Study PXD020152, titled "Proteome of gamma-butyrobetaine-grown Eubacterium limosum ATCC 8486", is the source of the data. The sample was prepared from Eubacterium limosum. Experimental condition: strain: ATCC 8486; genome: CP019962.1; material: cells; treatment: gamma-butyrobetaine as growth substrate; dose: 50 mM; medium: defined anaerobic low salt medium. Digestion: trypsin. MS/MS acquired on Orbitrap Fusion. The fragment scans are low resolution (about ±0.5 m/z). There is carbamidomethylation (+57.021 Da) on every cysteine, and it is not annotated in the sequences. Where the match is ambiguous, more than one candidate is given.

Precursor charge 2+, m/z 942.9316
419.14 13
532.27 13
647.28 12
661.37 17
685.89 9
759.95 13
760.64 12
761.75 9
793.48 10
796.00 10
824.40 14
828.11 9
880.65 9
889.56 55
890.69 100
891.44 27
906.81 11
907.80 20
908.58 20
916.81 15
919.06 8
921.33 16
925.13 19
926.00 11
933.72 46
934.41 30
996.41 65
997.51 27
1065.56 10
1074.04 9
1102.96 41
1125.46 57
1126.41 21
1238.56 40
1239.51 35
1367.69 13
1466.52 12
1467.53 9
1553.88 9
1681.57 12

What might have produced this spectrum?
VMTDAEIEGDYELNTGK 99%

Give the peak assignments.
532.27 is y5 | 661.37 is y6 | 824.40 is y7 | 996.41 is y9 | 1125.46 is y10 | 1238.56 is y11 | 1367.69 is y12 | 1553.88 is y14 | 828.11 is y15++ | 647.28 is b6 | 889.56 is b8 | 1466.52 is b13 | 1681.57 is b15 | 921.33 is y8-H2O | 419.14 is y4 or a4 | 933.72 is parent-H2O++ | 997.51 is y9 isotope | 1126.41 is y10 isotope | 1239.51 is y11 isotope | 1467.53 is b13 isotope

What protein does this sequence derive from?
L-ribulose-5-phosphate 4-epimerase (B2M23_10635, A0AAC9QUJ2), residues 131 to 147.